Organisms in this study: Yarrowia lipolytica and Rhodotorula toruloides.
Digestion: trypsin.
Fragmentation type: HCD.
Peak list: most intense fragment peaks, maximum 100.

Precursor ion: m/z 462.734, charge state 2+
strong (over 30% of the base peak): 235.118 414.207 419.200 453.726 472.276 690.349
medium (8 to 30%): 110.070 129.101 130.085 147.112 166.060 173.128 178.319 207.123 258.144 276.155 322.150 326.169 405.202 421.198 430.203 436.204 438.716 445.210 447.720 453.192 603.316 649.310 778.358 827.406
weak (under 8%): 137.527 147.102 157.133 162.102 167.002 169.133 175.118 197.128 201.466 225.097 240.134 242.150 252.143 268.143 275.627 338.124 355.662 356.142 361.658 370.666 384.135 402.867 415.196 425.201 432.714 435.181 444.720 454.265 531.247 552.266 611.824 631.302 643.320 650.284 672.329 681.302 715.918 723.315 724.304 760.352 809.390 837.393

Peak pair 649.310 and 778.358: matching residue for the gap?
The residue matching the gap of 129.048 is glutamate (E), residue mass 129.043.

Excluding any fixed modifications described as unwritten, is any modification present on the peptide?
No, there is none to report.

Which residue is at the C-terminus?
Lysine (K).

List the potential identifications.
1. PHSMPVEK - 0.99

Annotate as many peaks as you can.
110.070 = imm. H | 129.101 = y1-H2O | 130.085 = y1-NH3 | 147.112 = y1 | 169.133 = int. PV-CO | 197.128 = int. PV | 207.123 = a2 | 225.097 = int. HS | 235.118 = b2 | 258.144 = y2-H2O | 275.627 = b5++ | 276.155 = y2 | 322.150 = b3 | 326.169 = int. PVE | 405.202 = y7-H2O++ | 414.207 = y7++ | 435.181 = b4-H2O | 453.192 = b4 | 453.726 = prec-H2O++ | 454.265 = y4-H2O | 472.276 = y4 | 603.316 = y5 | 631.302 = b6-H2O | 649.310 = b6 | 672.329 = y6-H2O | 690.349 = y6 | 760.352 = b7-H2O | 778.358 = b7 | 809.390 = y7-H2O | 827.406 = y7

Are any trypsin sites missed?
None.

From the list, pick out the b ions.
b2, b3, b4, b5, b6 and b7.

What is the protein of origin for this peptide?
BY PROTMAP: gi|472581368|gb|EMS19107.1| NADH dehydrogenase (Ubiquinone) Fe-S protein 8 [Rhodosporidium toruloides NP11] gi|647395445|emb|CDR36862.1| RHTO0S02e07822g1_1 [Rhodosporidium toruloides] (FGENESH: predicted gene_8.246, A0A0K3CJ58, Rhodotorula toruloides), residues 49 to 56; number of other genes with the same peptide: 2.

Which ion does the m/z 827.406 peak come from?
You are looking at y7 at m/z 827.406, which corresponds to the last 7 residues (HSMPVEK), charge 1+.